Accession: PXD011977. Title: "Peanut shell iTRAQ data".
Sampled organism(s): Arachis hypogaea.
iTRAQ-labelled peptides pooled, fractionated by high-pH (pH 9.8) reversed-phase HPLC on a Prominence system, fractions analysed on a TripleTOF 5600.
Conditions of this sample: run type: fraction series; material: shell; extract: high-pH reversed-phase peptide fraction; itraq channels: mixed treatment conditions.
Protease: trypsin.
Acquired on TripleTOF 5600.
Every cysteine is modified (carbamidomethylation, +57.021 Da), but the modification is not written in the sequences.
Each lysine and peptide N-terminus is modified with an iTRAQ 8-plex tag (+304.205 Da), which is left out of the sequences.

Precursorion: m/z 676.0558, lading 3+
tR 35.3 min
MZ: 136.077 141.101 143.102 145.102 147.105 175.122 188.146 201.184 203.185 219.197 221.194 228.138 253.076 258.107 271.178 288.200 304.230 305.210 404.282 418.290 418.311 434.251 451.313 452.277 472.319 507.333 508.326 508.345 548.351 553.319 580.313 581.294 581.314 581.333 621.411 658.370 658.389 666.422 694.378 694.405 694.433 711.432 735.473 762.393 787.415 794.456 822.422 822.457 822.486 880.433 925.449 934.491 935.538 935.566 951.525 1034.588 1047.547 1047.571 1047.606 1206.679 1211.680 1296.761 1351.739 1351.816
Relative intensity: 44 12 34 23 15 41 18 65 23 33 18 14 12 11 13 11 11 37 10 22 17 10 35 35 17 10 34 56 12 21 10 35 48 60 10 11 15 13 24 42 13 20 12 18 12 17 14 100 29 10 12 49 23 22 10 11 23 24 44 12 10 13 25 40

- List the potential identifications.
  FELQIVQENLGK
Match probability: 99%
Not ruled out: none

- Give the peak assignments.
  y1	451.313
y2	508.345
y3	621.411
y4	735.473
b1	452.277
b2	581.314
b3	694.405
b4	822.457
b5	935.538
b6	1034.588
y9-NH3++	658.389
a2	553.319
a3	666.422
tag ion	305.210

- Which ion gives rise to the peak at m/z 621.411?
  Assignment for m/z 621.411: y3, i.e. the last 3 residues (LGK), charge 1+.

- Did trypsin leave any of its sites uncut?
  Zero.

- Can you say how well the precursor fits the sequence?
  -13.0 ppm, based on a calculated m/z of 676.0646.